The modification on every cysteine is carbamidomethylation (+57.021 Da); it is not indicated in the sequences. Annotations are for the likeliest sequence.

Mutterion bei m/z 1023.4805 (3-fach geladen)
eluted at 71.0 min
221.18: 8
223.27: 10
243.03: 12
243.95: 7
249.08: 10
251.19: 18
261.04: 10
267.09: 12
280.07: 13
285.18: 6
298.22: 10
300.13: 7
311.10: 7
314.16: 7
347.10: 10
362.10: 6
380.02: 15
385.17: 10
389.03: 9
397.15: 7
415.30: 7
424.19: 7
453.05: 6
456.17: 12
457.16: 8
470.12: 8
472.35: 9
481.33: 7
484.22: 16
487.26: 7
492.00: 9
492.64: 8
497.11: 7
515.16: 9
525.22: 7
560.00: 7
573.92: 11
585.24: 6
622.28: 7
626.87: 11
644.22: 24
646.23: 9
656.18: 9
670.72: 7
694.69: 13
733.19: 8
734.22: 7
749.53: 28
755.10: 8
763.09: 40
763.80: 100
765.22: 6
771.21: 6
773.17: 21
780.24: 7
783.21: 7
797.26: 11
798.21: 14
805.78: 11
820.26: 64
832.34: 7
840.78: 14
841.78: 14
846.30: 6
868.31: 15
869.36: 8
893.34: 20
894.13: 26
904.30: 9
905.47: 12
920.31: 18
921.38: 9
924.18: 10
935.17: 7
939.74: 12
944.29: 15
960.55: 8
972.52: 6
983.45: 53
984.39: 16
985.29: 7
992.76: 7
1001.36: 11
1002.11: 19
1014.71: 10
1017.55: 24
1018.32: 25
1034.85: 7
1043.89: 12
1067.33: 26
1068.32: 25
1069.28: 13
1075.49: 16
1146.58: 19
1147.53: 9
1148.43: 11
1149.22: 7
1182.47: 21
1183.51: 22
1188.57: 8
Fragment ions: y_3 at 347.10; y_4 at 484.22; y_5 at 644.22; y_6 at 773.17; y_7 at 920.31; y_8 at 1067.33; y_9 at 1182.47; y_13++ at 840.78; y_14++ at 905.47; y_16++ at 1043.89; b_3 at 300.13; b_4 at 456.17; b_9 at 983.45; b_10 at 1146.58; b_10++ at 573.92; b_13++ at 763.80; b_14++ at 820.26; b_15++ at 893.34; b_17++ at 1001.36; b_18++ at 1075.49; b_19++ or y_18-H2O++ at 1148.43; precursor-H2O+++ at 1017.55; y_7 isotope at 921.38; b_9 isotope at 984.39; b_10 isotope at 1147.53
Best hit: LADRPTTLDYIEHLFTDFFECHGDR
Probability correct: 0.99
Formula: C137H198N36O43S | Calculated mass: 3067.4134 Da | Mass error: +2.0 ppm | Share of listed intensity explained: 41% | Bonds covered: 16 of 24 | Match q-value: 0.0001 | Source protein: Acetyl-coenzyme A carboxylase carboxyl transferase subunit alpha (accA, O34847) | Organism: Bacillus subtilis | Measured neutral mass: 3067.420 Da

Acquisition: Organism(s): Bacillus subtilis subsp. subtilis NCIB 3610 = ATCC 6051 = DSM 10. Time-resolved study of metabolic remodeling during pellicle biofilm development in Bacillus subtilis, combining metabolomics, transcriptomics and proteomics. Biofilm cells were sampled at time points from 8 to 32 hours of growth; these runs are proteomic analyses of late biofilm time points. Recorded for this sample: strain: NCIB 3610; material: pellicle biofilm cells; time: 28 h. The proteins had been digested by trypsin. How were the ions fragmented? By HCD. Low-resolution MS/MS; allow 0.5 m/z on fragment masses.